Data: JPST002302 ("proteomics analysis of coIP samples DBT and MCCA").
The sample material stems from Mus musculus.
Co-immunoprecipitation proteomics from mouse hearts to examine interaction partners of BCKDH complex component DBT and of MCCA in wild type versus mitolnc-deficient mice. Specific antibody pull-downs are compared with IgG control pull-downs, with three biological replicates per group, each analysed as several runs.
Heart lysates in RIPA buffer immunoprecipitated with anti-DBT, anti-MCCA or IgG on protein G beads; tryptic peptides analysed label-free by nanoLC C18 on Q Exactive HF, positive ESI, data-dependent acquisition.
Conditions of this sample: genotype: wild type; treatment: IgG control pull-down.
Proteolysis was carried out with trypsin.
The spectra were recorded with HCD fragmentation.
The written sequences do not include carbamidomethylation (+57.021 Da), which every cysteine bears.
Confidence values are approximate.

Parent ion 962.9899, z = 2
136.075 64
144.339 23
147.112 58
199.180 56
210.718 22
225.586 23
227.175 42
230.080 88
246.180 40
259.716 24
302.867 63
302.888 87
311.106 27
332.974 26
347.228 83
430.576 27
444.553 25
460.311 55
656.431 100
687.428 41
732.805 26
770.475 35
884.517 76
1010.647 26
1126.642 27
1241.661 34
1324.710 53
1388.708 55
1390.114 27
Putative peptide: ILYM(+15.99)M(+15.99)DEINNPVLTVK
Probability correct: 0.99
Error: -1.7 ppm; Explained intensity: 60%; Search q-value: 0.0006; Residues the ladder does not order: Y3-M4, E7-I8, P11-V12
What each peak is: y1+ (147.112) | y2+ (246.180) | y3+ (347.228) | y4+ (460.311) | y6+ (656.431) | y7+ (770.475) | y8+ (884.517) | y10+ (1126.642) | y11+ (1241.661) | y12+ (1388.708) | b2+ (227.175) | y12-CH4SO+ (1324.710) | a2+ (199.180) | internal-YM(+15.99) (311.106) | imm(Y) (136.075)